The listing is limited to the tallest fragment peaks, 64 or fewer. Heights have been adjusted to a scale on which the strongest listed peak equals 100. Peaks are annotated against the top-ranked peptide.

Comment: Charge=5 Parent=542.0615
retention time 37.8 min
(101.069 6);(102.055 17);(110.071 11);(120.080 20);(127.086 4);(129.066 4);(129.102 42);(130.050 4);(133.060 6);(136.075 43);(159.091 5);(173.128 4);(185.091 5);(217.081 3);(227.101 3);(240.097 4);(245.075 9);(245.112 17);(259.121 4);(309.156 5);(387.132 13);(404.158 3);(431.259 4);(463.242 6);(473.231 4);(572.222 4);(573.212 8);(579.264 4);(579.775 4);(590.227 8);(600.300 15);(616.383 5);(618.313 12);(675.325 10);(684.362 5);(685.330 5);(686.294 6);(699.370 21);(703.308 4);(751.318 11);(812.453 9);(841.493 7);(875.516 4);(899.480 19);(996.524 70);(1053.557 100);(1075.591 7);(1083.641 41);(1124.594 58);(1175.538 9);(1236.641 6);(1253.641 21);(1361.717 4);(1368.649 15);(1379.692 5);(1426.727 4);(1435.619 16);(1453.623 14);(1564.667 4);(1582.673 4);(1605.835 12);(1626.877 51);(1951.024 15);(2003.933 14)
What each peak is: 101.07 a1; 102.06 E immonium; 110.07 H immonium; 129.07 int AG; 136.08 Y immonium; 159.09 W immonium; 185.09 int PS; 217.08 int DE-CO; 240.10 b2-NH3; 245.08 int DE; 387.13 b3-NH3; 404.16 b3; 463.24 y3; 473.23 int SKQE; 572.22 b4-H2O; 573.21 b4-NH3; 579.26 b9-H2O^2+; 590.23 b4; 600.30 y4; 618.31 y11-H2O^2+; 675.33 a5; 686.29 b5-NH3; 699.37 y5; 703.31 b5; 812.45 y6; 899.48 y7; 996.52 y8; 1053.56 y9; 1124.59 y10; 1175.54 b9; 1253.64 y11; 1368.65 y12; 1435.62 b11-H2O; 1453.62 b11; 1564.67 b12-H2O; 1582.67 b12; 2003.93 y17
Best match: QQM[Oxidation]WISKQEYDEAGPSIVHRKC[Carbamidomethyl]
Assignment confidence: very high
Formula: C116H180N34O37S2 | Monoisotopic mass: 2705.2690 Da | Precursor mass error: +0.8 ppm | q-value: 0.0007 | Order taken from the database: Q1-M3, S6-E9, R20-C22

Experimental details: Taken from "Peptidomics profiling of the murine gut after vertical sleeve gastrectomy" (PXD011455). Sample origin: Mus musculus. The peptides under study were measured in the absence of a protease digestion step. Instrument of acquisition: Q Exactive.